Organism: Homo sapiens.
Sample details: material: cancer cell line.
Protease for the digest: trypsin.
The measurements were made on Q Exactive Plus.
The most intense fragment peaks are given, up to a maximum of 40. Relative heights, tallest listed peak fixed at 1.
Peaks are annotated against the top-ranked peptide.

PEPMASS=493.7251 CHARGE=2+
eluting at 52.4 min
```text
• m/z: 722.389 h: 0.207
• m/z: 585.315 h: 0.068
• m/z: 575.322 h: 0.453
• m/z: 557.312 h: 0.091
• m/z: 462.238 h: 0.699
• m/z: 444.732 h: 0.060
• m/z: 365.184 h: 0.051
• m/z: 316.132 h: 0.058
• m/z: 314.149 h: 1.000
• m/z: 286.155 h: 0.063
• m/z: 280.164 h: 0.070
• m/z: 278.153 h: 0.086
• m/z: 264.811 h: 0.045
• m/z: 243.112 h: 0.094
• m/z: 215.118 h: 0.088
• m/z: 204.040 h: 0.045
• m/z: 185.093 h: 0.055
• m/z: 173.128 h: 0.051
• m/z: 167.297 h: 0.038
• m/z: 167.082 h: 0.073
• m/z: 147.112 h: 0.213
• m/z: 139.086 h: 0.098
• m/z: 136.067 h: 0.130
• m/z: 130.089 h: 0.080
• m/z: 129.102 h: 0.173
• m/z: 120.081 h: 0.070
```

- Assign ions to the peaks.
  147.112 y1 +K
278.153 y2 +M
365.184 y3 +S
462.238 y4 +P
575.322 y5 +L
722.389 y6 +F
129.102 y1-H2O
557.312 y5-H2O
167.082 b2-H3PO4
314.149 b3-H3PO4
444.732 prec-H3PO4²⁺
185.093 PS internal
316.132 PSM internal
120.081 immonium F

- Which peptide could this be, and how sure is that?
  1. S(+79.97)PFLPSMK 99%

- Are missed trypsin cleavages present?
  There are none.